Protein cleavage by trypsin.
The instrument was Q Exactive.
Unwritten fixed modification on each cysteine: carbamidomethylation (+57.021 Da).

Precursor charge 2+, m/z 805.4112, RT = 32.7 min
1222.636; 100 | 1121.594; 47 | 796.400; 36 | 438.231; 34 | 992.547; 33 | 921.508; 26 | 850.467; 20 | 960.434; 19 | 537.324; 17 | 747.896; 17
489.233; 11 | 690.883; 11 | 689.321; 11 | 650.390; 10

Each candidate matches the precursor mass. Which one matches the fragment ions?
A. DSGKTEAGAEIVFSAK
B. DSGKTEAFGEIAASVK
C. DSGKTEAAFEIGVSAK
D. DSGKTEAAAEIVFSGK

D - DSGKTEAAAEIVFSGK. b and y ions matched in the spectrum: 7 for A, 7 for B, 8 for C and 10 for D.

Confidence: 0.99
Identified fragments: 650.390 [y6] | 850.467 [y8] | 921.508 [y9] | 992.547 [y10] | 1121.594 [y11] | 1222.636 [y12] | 747.896 [y15²⁺] | 489.233 [b5] | 689.321 [b7] | 960.434 [b10] | 796.400 [precursor-H2O²⁺]